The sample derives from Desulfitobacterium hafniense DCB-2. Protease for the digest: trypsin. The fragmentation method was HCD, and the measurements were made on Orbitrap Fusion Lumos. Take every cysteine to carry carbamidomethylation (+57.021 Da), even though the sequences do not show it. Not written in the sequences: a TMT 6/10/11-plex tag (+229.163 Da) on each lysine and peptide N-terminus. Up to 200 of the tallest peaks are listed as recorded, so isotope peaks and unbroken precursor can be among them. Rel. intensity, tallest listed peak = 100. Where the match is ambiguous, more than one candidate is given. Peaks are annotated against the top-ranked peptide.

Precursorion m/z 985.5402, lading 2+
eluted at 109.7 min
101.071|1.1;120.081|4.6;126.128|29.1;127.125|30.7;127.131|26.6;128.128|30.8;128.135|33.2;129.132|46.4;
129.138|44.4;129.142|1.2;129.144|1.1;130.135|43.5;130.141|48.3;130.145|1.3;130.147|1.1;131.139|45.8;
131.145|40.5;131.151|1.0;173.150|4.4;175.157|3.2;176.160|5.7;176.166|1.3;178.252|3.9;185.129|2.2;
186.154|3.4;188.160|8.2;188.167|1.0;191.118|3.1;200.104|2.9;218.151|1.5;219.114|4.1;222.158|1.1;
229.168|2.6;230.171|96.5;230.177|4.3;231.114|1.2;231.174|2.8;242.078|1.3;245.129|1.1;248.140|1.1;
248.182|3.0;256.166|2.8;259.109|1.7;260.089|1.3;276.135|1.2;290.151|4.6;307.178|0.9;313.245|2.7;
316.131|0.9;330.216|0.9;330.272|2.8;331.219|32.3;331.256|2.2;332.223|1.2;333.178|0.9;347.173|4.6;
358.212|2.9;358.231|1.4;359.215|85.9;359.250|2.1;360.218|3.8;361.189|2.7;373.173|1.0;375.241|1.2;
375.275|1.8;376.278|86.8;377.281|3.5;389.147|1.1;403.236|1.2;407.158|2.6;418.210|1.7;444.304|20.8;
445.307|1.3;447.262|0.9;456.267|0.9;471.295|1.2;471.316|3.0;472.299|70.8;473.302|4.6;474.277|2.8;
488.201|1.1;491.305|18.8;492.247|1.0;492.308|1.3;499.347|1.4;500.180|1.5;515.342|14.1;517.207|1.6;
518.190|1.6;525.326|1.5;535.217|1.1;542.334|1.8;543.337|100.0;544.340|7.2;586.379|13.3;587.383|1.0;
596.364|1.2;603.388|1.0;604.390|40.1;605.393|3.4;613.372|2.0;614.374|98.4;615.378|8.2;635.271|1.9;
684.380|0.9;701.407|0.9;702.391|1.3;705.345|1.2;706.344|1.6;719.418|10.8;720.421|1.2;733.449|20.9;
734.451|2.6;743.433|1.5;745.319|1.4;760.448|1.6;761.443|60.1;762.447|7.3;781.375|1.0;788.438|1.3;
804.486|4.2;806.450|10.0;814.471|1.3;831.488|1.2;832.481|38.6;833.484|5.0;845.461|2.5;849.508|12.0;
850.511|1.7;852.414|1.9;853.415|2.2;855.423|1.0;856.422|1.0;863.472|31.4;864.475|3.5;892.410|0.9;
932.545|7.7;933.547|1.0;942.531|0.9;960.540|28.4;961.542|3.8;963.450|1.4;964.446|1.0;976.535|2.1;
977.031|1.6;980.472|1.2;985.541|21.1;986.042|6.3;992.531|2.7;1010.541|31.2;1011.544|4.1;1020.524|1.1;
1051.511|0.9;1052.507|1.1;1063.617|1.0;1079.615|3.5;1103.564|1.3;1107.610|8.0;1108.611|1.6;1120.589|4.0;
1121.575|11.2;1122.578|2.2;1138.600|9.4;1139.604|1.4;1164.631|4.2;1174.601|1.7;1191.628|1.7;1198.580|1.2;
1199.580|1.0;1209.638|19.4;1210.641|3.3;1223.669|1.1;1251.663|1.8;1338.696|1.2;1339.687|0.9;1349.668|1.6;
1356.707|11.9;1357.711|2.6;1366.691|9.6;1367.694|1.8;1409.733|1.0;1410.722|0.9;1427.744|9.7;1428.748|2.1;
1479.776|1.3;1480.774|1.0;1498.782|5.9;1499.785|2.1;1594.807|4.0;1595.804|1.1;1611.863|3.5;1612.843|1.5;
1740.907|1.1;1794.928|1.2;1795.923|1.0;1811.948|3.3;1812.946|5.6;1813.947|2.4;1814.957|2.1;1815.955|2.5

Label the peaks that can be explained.
101.071 = imm Q | 120.081 = imm F | 126.128 = reporter | 127.125 = reporter | 127.131 = reporter | 128.128 = reporter | 128.135 = reporter | 129.132 = reporter | 129.138 = reporter | 129.142 = reporter | 129.144 = reporter | 130.135 = reporter | 130.141 = reporter | 130.145 = reporter | 130.147 = reporter | 131.139 = reporter | 131.145 = reporter | 131.151 = reporter | 185.129 = int LA | 191.118 = int AF-CO | 200.104 = int AQ | 219.114 = int AF | 230.171 = tag ion | 231.174 = tag ion M+1 | 242.078 = int GSD-H2O | 248.140 = int QF-CO | 256.166 = int LAA | 260.089 = int GSD | 276.135 = int QF | 290.151 = int AAF | 331.219 = a1 | 332.223 = a1 M+1 | 347.173 = int FAQ | 359.215 = b1 | 359.250 = y1-NH3 | 360.218 = b1 M+1 | 361.189 = int AAFA | 373.173 = int GSDL | 376.278 = y1 | 377.281 = y1 M+1 | 403.236 = int LAAF | 407.158 = int FGSD | 418.210 = int AFAQ | 444.304 = a2 | 445.307 = a2 M+1 | 472.299 = b2 | 473.302 = b2 M+1 | 474.277 = y2-NH3 | 491.305 = y2 | 492.308 = y2 M+1 | 515.342 = a3 | 525.326 = b3-H2O | 543.337 = b3 | 544.340 = b3 M+1 | 586.379 = y3-H2O | 587.383 = y3-H2O M+1 | 596.364 = b4-H2O | 604.390 = y3 | 605.393 = y3 M+1 | 614.374 = b4 | 615.378 = b4 M+1 | 701.407 = y4-H2O | 702.391 = y4-NH3 | 719.418 = y4 | 720.421 = y4 M+1 | 733.449 = a5 | 734.451 = a5 M+1 | 743.433 = b5-H2O | 761.443 = b5 | 762.447 = b5 M+1 | 788.438 = y5-H2O | 804.486 = a6 | 806.450 = y5 | 814.471 = b6-H2O | 832.481 = b6 | 833.484 = b6 M+1 | 845.461 = y6-H2O | 863.472 = y6 | 864.475 = y6 M+1 | 932.545 = a7 | 933.547 = a7 M+1 | 942.531 = b7-H2O | 960.540 = b7 | 961.542 = b7 M+1 | 976.535 = precursor-H2O 2+ | 977.031 = precursor-H2O 2+ M+1 | 985.541 = precursor 2+ | 986.042 = precursor 2+ M+1 | 992.531 = y7-H2O | 1010.541 = y7 | 1011.544 = y7 M+1 | 1079.615 = a8 | 1107.610 = b8 | 1108.611 = b8 M+1 | 1120.589 = y8-H2O | 1121.575 = y8-NH3 | 1122.578 = y8-NH3 M+1 | 1138.600 = y8 | 1139.604 = y8 M+1 | 1164.631 = b9 | 1191.628 = y9-H2O | 1209.638 = y9 | 1210.641 = y9 M+1 | 1223.669 = a10 | 1251.663 = b10 | 1338.696 = y10-H2O | 1349.668 = b11-NH3 | 1356.707 = y10 | 1357.711 = y10 M+1 | 1366.691 = b11 | 1367.694 = b11 M+1 | 1409.733 = y11-H2O | 1427.744 = y11 | 1428.748 = y11 M+1 | 1479.776 = b12 | 1480.774 = b12 M+1 | 1498.782 = y12 | 1499.785 = y12 M+1 | 1594.807 = b13 | 1595.804 = b13 M+1 | 1611.863 = y13

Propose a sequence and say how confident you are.
ELAAFAQFGSDLDK (prob. 99%)